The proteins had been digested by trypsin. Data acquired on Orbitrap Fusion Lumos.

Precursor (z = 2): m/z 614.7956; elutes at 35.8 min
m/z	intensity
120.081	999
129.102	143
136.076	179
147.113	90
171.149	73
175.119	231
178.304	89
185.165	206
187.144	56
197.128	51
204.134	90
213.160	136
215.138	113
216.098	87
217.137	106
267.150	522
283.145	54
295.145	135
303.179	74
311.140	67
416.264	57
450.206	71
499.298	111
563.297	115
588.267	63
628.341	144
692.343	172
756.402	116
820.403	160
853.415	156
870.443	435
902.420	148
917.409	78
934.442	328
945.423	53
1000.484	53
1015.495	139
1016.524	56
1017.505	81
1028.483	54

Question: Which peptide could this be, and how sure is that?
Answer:
- FFNQEM[Oxidation]LQR	99%

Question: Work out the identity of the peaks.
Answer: 120.081 [F immonium] | 175.119 [y1] | 267.150 [a2] | 295.145 [b2] | 303.179 [y2] | 416.264 [y3] | 499.298 [y4-CH4SO] | 563.297 [y4] | 628.341 [y5-CH4SO] | 692.343 [y5] | 756.402 [y6-CH4SO] | 820.403 [y6] | 870.443 [y7-CH4SO] | 934.442 [y7]

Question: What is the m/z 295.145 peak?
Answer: mz=295.145; ion=b2; description=the first 2 residues (FF), charge 1+

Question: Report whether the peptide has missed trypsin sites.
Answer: None were missed.

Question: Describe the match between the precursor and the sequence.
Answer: Using the theoretical m/z of 614.7926, one obtains an error of +4.9 ppm.

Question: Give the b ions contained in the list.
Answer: b2.